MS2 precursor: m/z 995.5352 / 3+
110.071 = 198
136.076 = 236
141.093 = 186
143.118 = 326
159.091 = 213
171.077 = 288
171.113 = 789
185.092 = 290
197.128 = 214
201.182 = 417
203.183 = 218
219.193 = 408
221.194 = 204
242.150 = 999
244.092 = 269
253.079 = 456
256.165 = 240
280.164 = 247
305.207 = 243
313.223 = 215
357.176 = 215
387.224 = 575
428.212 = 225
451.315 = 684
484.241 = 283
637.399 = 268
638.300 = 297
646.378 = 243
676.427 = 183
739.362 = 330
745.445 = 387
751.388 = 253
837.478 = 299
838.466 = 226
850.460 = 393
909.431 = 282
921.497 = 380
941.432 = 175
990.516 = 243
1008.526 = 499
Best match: VAAVNEIADQLISAGHSDAATIAEWK(+304.21) - toss-up
Assignments: 451.315 is y1; 637.399 is y2; 837.478 is y4; 171.113 is b2; 242.150 is b3; 143.118 is a2; 357.176 is internal-NEI; 428.212 is internal-NEIA; 110.071 is imm. H; 159.091 is imm. W

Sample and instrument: Species: Penaeus vannamei. Sample details: material: hepatopancreas; treatment: white spot syndrome virus infection; time: 12 h post infection. Protease: trypsin. Spectrometer: Q Exactive HF.